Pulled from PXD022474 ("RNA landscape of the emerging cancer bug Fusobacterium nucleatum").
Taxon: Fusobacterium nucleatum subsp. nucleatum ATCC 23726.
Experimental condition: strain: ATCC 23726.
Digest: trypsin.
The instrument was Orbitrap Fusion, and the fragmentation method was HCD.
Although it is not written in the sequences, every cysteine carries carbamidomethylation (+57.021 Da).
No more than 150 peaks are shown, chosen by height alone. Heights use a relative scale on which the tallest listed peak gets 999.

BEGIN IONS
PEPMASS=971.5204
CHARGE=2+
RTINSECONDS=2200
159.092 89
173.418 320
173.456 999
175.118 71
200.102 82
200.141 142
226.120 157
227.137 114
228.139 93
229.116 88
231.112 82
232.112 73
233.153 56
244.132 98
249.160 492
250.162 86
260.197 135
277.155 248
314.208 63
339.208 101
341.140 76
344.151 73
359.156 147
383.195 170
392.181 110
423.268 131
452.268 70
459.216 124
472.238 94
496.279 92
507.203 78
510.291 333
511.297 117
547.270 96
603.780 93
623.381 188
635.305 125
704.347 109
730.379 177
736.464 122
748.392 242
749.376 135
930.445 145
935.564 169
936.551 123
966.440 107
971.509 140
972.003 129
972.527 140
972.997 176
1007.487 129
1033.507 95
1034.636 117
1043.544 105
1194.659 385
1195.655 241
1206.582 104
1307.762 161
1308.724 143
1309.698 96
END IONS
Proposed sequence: YLDDKLCVAQILSYIK, 99%
Modified residues: only the fixed ones
Elemental formula: C89H144N20O26S
Monoisotopic mass: 1941.0281 Da
Mass error: -1.0 ppm
Explained intensity: 48%
Backbone bonds with an ion: 12 of 15
Protein's organism: Fusobacterium nucleatum
Precursor neutral mass: 1941.026 Da
Fragment matches: 260.197 y2 | 423.268 y3 | 510.291 y4 | 623.381 y5 | 736.464 y6 | 935.564 y8 | 1034.636 y9 | 1194.659 y10 | 1307.762 y11 | 277.155 b2 | 392.181 b3 | 507.203 b4 | 635.305 b5 | 748.392 b6 | 1007.487 b8 | 1206.582 b10 | 730.379 b6-H2O | 249.160 a2 | 200.102 int(AQ) | 244.132 int(DK) | 314.208 int(ILS) | 359.156 int(DDK) | 472.238 int(LDDK) | 250.162 a2 M+1 | 511.297 y4 M+1 | 1195.655 y10 M+1